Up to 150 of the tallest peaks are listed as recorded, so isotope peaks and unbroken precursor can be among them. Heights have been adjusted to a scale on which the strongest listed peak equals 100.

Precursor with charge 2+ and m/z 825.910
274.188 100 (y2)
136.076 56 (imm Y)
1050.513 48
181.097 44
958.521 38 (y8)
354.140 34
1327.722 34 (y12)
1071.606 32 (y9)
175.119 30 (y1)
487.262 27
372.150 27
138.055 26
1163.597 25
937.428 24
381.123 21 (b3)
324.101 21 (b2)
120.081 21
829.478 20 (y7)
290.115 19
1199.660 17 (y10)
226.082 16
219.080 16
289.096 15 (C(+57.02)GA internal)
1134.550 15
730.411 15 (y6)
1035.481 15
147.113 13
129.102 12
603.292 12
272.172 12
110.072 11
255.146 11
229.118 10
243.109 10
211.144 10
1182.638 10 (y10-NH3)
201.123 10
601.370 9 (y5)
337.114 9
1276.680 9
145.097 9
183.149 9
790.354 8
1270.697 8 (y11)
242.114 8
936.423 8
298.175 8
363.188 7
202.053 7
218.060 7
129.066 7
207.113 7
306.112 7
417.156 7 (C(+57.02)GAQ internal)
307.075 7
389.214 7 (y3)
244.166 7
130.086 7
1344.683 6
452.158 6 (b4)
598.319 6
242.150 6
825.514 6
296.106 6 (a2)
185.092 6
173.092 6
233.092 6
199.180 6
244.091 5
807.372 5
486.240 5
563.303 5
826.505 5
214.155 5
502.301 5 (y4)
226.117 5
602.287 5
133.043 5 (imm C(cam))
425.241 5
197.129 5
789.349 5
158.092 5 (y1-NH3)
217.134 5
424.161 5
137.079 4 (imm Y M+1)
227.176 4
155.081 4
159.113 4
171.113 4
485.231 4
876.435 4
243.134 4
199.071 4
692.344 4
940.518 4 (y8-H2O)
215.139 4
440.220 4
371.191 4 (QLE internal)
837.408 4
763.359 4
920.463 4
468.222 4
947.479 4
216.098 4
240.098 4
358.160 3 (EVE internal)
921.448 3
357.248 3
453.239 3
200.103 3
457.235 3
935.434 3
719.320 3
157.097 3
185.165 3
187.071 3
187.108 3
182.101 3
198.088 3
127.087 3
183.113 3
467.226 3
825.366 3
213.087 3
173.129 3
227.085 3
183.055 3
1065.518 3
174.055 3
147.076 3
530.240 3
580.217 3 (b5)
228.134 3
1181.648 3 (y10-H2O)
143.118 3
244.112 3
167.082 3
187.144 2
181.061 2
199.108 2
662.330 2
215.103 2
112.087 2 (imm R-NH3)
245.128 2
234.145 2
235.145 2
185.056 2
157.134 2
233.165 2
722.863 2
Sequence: YC(+57.02)GAQLEVEVIDVR
Reliability: confident
Mods: carbamidomethylation on C2
Elemental formula: C71H115N19O24S

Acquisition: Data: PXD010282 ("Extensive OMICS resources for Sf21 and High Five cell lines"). Species in the dataset: Spodoptera frugiperda and Trichoplusia ni. Conditions of this sample: strain: Sf21; material: cells; extract: tryptic peptides, high pH reversed-phase prefractionated; method: MaxQuant Andromeda peak list, HCD FTMS. The protein sample was treated with trypsin for digestion. Fragment m/z values are singly charged equivalents where a charge could be assigned, and as recorded otherwise.